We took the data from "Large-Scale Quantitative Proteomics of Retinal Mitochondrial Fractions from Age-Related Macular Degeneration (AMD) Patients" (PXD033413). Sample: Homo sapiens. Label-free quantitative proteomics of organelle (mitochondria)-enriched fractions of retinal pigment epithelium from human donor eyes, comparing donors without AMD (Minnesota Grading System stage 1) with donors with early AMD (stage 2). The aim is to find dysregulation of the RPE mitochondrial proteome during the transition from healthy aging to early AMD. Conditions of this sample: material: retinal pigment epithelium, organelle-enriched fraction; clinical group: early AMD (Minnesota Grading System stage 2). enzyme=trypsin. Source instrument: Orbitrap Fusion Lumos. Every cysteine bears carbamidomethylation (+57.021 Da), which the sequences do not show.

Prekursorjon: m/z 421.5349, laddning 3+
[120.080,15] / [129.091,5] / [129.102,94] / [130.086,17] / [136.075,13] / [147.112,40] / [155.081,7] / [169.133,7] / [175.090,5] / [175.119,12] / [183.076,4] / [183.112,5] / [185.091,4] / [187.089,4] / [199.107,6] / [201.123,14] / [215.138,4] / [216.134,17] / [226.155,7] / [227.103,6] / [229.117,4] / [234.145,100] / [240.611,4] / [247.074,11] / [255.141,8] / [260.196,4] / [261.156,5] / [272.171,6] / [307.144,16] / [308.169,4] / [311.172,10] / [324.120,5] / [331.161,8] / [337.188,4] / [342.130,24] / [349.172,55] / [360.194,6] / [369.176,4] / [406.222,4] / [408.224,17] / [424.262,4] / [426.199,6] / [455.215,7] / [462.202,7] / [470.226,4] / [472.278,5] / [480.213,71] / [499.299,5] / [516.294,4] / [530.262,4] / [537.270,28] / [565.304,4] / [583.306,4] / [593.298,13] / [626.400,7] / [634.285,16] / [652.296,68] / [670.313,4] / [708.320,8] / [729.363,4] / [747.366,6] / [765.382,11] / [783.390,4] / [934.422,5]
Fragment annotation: 129.10 y_1-H2O | 130.09 y_1-NH3 | 147.11 y_1 | 175.09 y_3 2+ | 183.08 b_2-H2O | 199.11 int PE-CO | 201.12 int DL-CO | 216.13 y_2-H2O | 226.16 int KP | 227.10 int PE | 229.12 int DL | 234.15 y_2 | 240.61 y_4 2+ | 247.07 int MD | 311.17 b_3-H2O | 324.12 int PED-H2O | 331.16 y_3-H2O | 342.13 int PED | 349.17 y_3 | 408.22 b_4-H2O | 455.22 int PEDL | 462.20 y_4-H2O | 470.23 int KPED | 480.21 y_4 | 537.27 b_5-H2O | 593.30 y_5 | 652.30 b_6-H2O | 670.31 b_6 | 708.32 y_6 | 765.38 b_7-H2O | 783.39 b_7 | 934.42 y_8
Match: EAKPEDLMDSK
Assignment confidence: very strong, 98%
Other possibilities: none in contention
Chemical formula: C52H87N13O21S | Precursor error: -2.5 ppm | Intensity explained: 77% | Bonds covered: 7 of 10 | From protein: Vesicle-associated membrane protein-associated protein B/C (VAPB, O95292) | Location: 108-118 | Organism: Homo sapiens | Observed mass: 1261.583 Da | Residues the ladder does not order: E1-K3, P4-E5